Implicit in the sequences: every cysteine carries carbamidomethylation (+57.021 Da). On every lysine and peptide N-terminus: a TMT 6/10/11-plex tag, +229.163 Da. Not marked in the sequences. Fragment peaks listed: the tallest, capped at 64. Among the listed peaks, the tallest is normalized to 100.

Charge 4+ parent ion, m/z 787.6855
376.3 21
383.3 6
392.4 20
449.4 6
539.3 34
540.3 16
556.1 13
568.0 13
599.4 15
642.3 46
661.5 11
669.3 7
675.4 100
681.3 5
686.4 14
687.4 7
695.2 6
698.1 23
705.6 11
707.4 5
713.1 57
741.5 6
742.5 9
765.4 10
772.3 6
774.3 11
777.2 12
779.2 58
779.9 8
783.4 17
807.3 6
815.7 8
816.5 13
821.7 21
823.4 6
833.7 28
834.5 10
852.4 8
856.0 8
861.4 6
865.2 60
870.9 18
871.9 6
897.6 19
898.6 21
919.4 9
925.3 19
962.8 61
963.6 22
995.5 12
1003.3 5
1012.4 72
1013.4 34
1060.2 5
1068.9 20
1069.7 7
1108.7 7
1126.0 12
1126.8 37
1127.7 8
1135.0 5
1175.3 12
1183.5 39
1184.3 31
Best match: TMSKLDFLSALEEVIDNPFYK (prob. 99%)
Modified residues: only the fixed ones | Mass error: -1.7 ppm | Bond coverage: 11 of 20 | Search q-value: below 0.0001
Fragment annotation:
376.3	y1
539.3	y2
686.4	y3
783.4	y4
392.4	y4²⁺
449.4	y5²⁺
568.0	b6²⁺
698.1	b8²⁺
741.5	b9²⁺
777.2	b10²⁺
962.8	b13²⁺
1068.9	b15²⁺
1126.0	b16²⁺
1183.5	b17²⁺
765.4	y4-H2O
995.5	y6-NH3
1108.7	y7-NH3
833.7	b11²⁺ or y12²⁺
1012.4	y6 or b14²⁺
540.3	y2 isotope
687.4	y3 isotope

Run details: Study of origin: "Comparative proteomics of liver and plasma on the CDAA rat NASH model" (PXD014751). The sample is from Rattus norvegicus. The sample: strain: Han Wistar (RjHan:WI); time: 12 weeks on diet; diet: CDAA and CSAA animals mixed in one TMT plex. Cleaved with trypsin. The fragmentation method was CID, and the measurements were made on Orbitrap Fusion Lumos. Expect fragment mass errors of up to 0.5 m/z.